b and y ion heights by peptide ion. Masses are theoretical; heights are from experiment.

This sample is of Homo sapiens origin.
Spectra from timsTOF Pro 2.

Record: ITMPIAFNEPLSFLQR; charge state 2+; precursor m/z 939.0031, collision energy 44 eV
303.178	79	y2+
346.180	100	b3+
416.262	63	y3+
443.232	73	b4+
556.316	62	b5+
563.330	42	y4+
627.353	94	b6+
650.362	88	y5+
763.446	41	y6+
774.422	74	b7+
860.499	67	y7+
888.465	47	b8+
989.541	85	y8+
1017.507	34	b9+
1103.584	66	y9+
1250.653	58	y10+
1321.690	18	y11+
1434.774	44	y12+
1531.827	18	y13+

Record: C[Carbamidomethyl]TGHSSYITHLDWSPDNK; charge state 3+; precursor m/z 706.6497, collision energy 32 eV
261.156	61	y2+
376.183	72	y3+
473.235	72	y4+
556.262	61	y9++
572.746	8	b10++
746.347	72	y6+
831.892	74	y14++
861.374	100	y7+
928.932	52	y16++
929.397	89	b16++
974.458	72	y8+
1144.484	11	b10+

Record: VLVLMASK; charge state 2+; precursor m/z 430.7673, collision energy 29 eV
213.160	30	b2+
234.145	31	y2+
305.182	37	y3+
436.222	38	y4+
549.307	100	y5+
648.375	60	y6+
761.459	65	y7+

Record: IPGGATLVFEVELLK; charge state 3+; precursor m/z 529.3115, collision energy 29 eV
497.272	32	b6+
502.324	77	y4+
601.392	100	y5+
610.356	54	b7+
709.424	57	b8+
730.435	33	y6+
877.503	54	y7+